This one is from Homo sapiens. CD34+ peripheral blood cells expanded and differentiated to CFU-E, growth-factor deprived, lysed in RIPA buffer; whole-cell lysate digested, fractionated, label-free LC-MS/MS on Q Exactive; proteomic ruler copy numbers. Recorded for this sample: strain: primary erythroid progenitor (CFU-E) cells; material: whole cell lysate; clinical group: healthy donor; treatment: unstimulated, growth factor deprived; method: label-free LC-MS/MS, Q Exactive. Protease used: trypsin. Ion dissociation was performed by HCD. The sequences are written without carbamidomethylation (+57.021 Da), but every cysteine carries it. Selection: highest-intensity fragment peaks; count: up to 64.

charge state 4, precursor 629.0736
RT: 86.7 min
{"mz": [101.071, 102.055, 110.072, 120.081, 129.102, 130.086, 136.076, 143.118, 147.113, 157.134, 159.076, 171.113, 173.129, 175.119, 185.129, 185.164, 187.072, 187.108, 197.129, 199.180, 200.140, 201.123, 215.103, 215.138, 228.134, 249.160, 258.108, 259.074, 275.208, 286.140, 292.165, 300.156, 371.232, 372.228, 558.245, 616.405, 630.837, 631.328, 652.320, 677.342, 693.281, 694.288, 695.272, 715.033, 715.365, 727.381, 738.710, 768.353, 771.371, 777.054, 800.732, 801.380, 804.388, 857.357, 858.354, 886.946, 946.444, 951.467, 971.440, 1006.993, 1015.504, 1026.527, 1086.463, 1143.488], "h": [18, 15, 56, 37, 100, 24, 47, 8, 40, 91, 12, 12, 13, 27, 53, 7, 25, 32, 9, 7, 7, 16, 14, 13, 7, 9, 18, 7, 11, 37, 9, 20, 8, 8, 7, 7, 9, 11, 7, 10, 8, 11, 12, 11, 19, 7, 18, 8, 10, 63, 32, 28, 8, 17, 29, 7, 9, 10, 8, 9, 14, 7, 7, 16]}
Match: LADALQELRAQ(deam)HEDQVEQYKK
Estimated confidence: 0.75
Other possibilities: LADALQELRAQHEDQVEQ(deam)YKK (prob. 0.10); LADALQELRAQHEDQ(deam)VEQYKK (prob. 0.10); LADALQ(deam)ELRAQHEDQVEQYKK (prob. 0.05)
Localization is not certain.
Taxon: Homo sapiens
Observed mass: 2512.265 Da
Fragment matches for the leading candidate:
129.102: y1-18
157.134: a2
777.054: y19(3+)
110.072: imm(H)
185.129: b2
136.076: imm(Y)
147.113: y1
800.732: y20(3+)
187.072: internal-AD
130.086: y1-17
300.156: b3
715.365: y17(3+) isotope
258.108: internal-QE
738.710: y18(3+)
101.071: imm(Q)
102.055: imm(E)
1015.504: y16(2+)
159.076: internal-AD-28
715.033: y17(3+)
275.208: y2
951.467: y15(2+)
677.342: y16(3+)
1006.993: y16-17(2+)
292.165: internal-YK
886.946: y14(2+)
652.320: y10(2+)
200.140: internal-QV-28
228.134: internal-QV